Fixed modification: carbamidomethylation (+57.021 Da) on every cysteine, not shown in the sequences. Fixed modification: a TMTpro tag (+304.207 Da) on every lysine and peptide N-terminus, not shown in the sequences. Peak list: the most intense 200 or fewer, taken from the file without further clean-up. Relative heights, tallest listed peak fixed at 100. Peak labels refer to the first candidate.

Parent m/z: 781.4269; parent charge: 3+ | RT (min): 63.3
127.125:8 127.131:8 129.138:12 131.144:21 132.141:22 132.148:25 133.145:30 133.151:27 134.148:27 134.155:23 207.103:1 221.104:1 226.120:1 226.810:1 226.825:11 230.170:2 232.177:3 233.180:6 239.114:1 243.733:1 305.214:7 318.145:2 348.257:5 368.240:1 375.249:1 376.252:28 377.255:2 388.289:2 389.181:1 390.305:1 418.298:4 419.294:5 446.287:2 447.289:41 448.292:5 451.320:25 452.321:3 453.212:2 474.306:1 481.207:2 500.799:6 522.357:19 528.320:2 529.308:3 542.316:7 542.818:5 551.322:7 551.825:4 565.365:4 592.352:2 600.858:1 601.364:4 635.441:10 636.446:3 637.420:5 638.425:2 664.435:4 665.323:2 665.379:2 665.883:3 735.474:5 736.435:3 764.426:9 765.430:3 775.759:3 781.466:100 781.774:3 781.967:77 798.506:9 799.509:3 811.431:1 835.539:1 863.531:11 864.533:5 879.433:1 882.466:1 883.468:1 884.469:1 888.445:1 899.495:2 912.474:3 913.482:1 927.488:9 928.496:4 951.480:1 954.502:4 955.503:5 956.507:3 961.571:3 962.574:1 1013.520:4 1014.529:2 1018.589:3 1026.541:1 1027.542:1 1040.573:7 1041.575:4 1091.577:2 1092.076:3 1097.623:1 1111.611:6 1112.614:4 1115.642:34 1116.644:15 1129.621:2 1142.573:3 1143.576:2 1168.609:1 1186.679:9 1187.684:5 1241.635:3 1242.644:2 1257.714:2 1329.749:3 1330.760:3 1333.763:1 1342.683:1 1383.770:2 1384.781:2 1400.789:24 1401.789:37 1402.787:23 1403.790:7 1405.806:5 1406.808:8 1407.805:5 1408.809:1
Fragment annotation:
m/z 451.32: y1
m/z 637.42: y3
m/z 912.47: y5
m/z 1013.52: y6
m/z 1142.57: y7
m/z 1241.64: y8
m/z 1342.68: y9
m/z 418.30: b1
m/z 565.37: b2
m/z 664.44: b3
m/z 735.47: b4
m/z 863.53: b5
m/z 500.80: b6²⁺
m/z 551.32: b7²⁺
m/z 600.86: b8²⁺
m/z 1329.75: b9
m/z 665.38: b9²⁺
m/z 542.32: b7-H2O²⁺
m/z 390.31: a1
m/z 835.54: a5
m/z 775.76: p-NH3³⁺
m/z 305.21: whole tag
m/z 127.13: tag reporter
m/z 127.13: tag reporter
m/z 129.14: tag reporter
m/z 131.14: tag reporter
m/z 132.14: tag reporter
m/z 132.15: tag reporter
m/z 133.15: tag reporter
m/z 133.15: tag reporter
m/z 134.15: tag reporter
m/z 134.16: tag reporter
m/z 452.32: y1 iso1
m/z 542.82: b7-H2O²⁺ iso1
m/z 551.83: b7²⁺ iso1
m/z 638.43: y3 iso1
m/z 665.88: b9²⁺ iso1
m/z 864.53: b5 iso1
m/z 913.48: y5 iso1
m/z 1014.53: y6 iso1
m/z 1143.58: y7 iso1
m/z 1242.64: y8 iso1
m/z 1330.76: b9 iso1
Proposed sequence: IFVAQHTVETCDSVK, 0.99
Modified residues: only the fixed ones
Chemical formula: C91[13C]14H170N22[15N]4O31S
Theoretical neutral mass: 2341.2597 Da
Precursor mass error: -0.4 ppm
Share of listed intensity explained: 35%
Bond coverage: 12 of 14
Protein: Uncharacterized protein (Bd1904, Q6MLV0)
Residues: 76-90
Organism: Bdellovibrio bacteriovorus
Measured neutral mass: 2341.259 Da
Order taken from the database: C11-D12, S13-V14
Probably mixed in: AAPGYYLAK, charge 2, m/z 781.46; its peaks: b2 447.29, y2 522.36, b4 601.36, y3 635.44, b5 764.43, y4 798.51, b6 927.49, y5 961.57, y6 1018.59, b7 1040.57, b8 1111.61, y7 1115.64, y8 1186.68

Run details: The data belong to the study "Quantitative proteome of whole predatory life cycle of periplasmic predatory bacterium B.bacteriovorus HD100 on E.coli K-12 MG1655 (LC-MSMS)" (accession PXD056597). The material is from Bdellovibrio bacteriovorus HD100. Sample details: strain: HD100 and K-12 MG1655; material: cell pellet; genotype: wild type; medium: Ca/HEPES buffer. Peptides were generated by digestion with trypsin. Run on Orbitrap Fusion Lumos.